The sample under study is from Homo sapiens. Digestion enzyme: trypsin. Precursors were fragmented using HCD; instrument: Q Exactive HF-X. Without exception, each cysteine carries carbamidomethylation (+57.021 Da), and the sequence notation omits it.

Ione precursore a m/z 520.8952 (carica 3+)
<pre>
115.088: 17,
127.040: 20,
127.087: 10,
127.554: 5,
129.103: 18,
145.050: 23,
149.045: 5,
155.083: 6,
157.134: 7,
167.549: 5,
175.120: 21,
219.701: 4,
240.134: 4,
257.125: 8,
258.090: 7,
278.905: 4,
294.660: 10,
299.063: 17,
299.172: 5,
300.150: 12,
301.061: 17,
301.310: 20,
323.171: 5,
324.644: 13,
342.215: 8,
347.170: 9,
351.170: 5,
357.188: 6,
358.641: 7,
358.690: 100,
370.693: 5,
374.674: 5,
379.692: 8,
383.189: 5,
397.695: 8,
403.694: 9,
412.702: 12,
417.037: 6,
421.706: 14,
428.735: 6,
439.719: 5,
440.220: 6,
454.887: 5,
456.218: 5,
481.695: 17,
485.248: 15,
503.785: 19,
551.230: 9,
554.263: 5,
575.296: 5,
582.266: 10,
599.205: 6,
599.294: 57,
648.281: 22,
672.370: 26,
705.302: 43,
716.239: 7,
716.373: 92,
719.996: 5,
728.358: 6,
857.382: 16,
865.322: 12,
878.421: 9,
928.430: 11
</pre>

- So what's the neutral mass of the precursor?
  Result 1559.664 Da; calc: (m/z − 1.00728) × 3.

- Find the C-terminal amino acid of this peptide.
  R = arginine.

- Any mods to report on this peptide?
  No, nothing to report.

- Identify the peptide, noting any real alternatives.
  - ARQENPCGPCSER (0.99)

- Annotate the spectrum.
  175.120 [y1]; 300.150 [b5++]; 324.644 [y5++]; 481.695 [y8++]; 485.248 [b4]; 551.230 [y4]; 582.266 [b5-NH3]; 599.294 [b5]; 648.281 [y5]; 705.302 [y6]; 865.322 [y7]